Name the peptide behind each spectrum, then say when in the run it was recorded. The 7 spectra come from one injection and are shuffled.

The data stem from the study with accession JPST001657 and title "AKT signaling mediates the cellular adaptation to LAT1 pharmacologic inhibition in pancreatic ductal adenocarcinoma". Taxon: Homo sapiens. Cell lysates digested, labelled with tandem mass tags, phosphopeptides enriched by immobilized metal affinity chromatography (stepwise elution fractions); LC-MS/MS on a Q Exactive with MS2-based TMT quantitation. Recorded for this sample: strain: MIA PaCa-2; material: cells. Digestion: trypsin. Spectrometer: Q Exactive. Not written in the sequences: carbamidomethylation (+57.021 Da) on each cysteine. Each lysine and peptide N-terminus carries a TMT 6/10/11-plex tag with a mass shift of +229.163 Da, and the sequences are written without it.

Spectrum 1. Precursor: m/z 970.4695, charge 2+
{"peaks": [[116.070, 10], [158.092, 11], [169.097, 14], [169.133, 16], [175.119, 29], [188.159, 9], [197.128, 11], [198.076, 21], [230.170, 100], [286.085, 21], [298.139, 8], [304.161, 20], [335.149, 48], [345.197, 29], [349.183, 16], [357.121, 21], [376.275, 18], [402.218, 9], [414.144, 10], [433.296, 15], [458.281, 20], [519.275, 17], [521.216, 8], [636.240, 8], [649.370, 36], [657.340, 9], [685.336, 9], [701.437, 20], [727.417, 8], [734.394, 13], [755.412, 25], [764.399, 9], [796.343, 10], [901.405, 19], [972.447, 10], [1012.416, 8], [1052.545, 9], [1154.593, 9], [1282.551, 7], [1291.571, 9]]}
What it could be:
* DGPGETDAFGN(deam)SEGK (prob. 99%)
Peaks accounted for: 230.17 (tag ion), 345.20 (b1), 376.28 (y1), 402.22 (b2), 433.30 (y2), 649.37 (y4), 657.34 (a5), 685.34 (b5), 764.40 (y5), 901.41 (b7), 972.45 (b8), 1291.57 (b11)
RT (min): 75.5

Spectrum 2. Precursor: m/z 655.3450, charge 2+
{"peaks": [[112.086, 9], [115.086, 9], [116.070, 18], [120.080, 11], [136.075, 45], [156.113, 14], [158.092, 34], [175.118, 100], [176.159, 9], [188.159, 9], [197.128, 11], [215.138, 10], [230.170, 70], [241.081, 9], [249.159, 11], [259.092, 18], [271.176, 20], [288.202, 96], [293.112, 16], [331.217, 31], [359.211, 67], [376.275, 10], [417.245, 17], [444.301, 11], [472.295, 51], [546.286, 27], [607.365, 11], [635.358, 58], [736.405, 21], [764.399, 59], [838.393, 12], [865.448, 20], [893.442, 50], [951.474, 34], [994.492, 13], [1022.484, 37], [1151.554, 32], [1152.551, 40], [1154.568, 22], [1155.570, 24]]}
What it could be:
* Q(deam)LYEEEIR (prob. 99%)
Peaks accounted for: 112.09 (immonium R-NH3), 136.08 (immonium Y), 158.09 (y1-NH3), 175.12 (y1), 230.17 (tag ion), 241.08 (EE-H2O internal), 259.09 (EE internal), 271.18 (y2-NH3), 288.20 (y2), 293.11 (YE internal), 331.22 (a1), 359.21 (b1), 417.25 (y3), 444.30 (a2), 472.30 (b2), 546.29 (y4), 607.37 (a3), 635.36 (b3), 736.41 (a4), 764.40 (b4), 838.39 (y6), 865.45 (a5), 893.44 (b5), 951.47 (y7), 994.49 (a6), 1022.48 (b6)
RT (min): 80.4

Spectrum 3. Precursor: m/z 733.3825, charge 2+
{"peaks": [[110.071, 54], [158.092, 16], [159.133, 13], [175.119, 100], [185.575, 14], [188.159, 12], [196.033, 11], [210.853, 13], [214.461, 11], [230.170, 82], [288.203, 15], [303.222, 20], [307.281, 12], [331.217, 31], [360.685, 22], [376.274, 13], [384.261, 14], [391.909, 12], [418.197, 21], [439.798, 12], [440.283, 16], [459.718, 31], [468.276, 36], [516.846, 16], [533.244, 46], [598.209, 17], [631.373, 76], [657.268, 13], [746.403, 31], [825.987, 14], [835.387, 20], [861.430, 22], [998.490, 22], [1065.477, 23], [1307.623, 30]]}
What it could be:
* THHN(deam)DTELIR (prob. 99%)
Peaks accounted for: 110.07 (immonium H), 158.09 (y1-NH3), 175.12 (y1), 230.17 (tag ion), 288.20 (y2), 303.22 (a1), 331.22 (b1), 384.26 (y3-NH3), 418.20 (b5++), 440.28 (a2), 459.72 (b6-H2O++), 468.28 (b2), 533.24 (b7++), 631.37 (y5), 746.40 (y6), 835.39 (b5), 861.43 (y7), 998.49 (y8), 1065.48 (b7)
RT (min): 44.2

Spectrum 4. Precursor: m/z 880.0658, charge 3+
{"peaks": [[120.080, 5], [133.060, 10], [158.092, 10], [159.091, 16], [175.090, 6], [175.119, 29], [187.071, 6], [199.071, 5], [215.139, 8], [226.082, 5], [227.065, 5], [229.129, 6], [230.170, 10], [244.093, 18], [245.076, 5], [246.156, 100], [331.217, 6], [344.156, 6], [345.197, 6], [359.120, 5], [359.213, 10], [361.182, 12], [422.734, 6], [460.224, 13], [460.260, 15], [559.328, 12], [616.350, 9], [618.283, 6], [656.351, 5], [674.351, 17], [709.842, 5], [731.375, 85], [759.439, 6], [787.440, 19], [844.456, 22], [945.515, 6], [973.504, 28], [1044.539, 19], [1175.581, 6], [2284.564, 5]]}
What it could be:
* ETVGDLEAMNEMNDELQEN(deam)AR (prob. 98%)
Peaks accounted for: 158.09 (y1-NH3), 175.12 (y1), 187.07 (N(deam)A internal), 226.08 (NE-H2O internal), 227.07 (DE-H2O internal), 229.13 (y2-NH3), 230.17 (tag ion), 244.09 (NE internal), 245.08 (DE internal), 246.16 (y2), 331.22 (a1), 344.16 (y3-NH3), 359.12 (NDE internal), 359.21 (b1), 361.18 (y3), 460.26 (b2), 559.33 (b3), 616.35 (b4), 618.28 (y5), 731.38 (b5), 844.46 (b6), 973.50 (b7), 1044.54 (b8), 1175.58 (b9)
RT (min): 114.0

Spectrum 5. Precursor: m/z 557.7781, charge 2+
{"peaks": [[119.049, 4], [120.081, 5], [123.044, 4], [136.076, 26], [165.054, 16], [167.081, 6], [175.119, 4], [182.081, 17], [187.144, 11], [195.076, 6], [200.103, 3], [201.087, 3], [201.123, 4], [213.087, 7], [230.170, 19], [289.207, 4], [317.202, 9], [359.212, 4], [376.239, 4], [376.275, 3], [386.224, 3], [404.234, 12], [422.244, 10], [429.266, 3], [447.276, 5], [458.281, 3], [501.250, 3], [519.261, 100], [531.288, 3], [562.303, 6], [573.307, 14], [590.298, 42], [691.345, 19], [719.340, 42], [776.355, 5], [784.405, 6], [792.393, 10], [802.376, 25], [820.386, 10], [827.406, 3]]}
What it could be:
* SSN(deam)AETLY (prob. 99%)
Peaks accounted for: 136.08 (immonium Y), 182.08 (y1), 201.09 (AE internal), 230.17 (tag ion), 289.21 (a1), 317.20 (b1), 376.24 (a2), 386.22 (b2-H2O), 404.23 (b2), 501.25 (b3-H2O), 519.26 (b3), 562.30 (a4), 590.30 (b4), 691.35 (a5), 719.34 (b5), 792.39 (a6), 802.38 (b6-H2O), 820.39 (b6)
RT (min): 74.9

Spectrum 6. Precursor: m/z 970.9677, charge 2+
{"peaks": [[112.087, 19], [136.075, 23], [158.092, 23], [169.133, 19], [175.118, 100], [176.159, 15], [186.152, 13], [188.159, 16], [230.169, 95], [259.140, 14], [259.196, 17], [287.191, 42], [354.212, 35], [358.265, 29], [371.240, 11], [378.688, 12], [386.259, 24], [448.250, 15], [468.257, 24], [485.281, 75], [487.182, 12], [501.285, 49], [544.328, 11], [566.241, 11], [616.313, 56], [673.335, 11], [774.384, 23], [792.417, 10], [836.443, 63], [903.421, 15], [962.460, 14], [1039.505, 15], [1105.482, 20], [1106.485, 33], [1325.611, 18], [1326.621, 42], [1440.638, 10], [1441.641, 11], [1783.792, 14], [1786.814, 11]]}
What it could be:
* GVDDGTESDTSVTATTR (prob. 99%)
Peaks accounted for: 112.09 (immonium R-NH3), 158.09 (y1-NH3), 175.12 (y1), 230.17 (tag ion), 259.14 (y2-NH3), 259.20 (a1), 287.19 (b1), 358.27 (a2), 386.26 (b2), 448.25 (y4), 501.29 (b3), 616.31 (b4), 673.34 (b5), 774.38 (b6), 836.44 (y8), 903.42 (b7), 962.46 (parent-NH3++), 1105.48 (b9), 1325.61 (y13), 1440.64 (y14), 1441.64 (y14 isotope)
RT (min): 58.8

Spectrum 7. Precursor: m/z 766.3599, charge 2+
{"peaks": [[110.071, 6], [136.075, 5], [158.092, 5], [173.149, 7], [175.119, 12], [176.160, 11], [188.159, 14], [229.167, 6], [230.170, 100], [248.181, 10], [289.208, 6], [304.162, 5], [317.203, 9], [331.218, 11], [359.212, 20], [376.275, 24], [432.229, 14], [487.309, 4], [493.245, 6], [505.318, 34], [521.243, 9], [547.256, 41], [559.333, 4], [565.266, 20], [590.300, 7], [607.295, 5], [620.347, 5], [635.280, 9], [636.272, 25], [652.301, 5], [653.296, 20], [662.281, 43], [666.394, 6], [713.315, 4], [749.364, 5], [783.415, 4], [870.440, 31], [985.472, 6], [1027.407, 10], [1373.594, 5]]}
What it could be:
* SDDN(deam)SYDEK (prob. 99%)
Peaks accounted for: 136.08 (immonium Y), 230.17 (tag ion), 289.21 (a1), 317.20 (b1), 376.28 (y1), 432.23 (b2), 487.31 (y2-H2O), 505.32 (y2), 547.26 (b3), 620.35 (y3), 662.28 (b4), 783.42 (y4), 870.44 (y5), 985.47 (y6), 1027.41 (b7)
RT (min): 54.8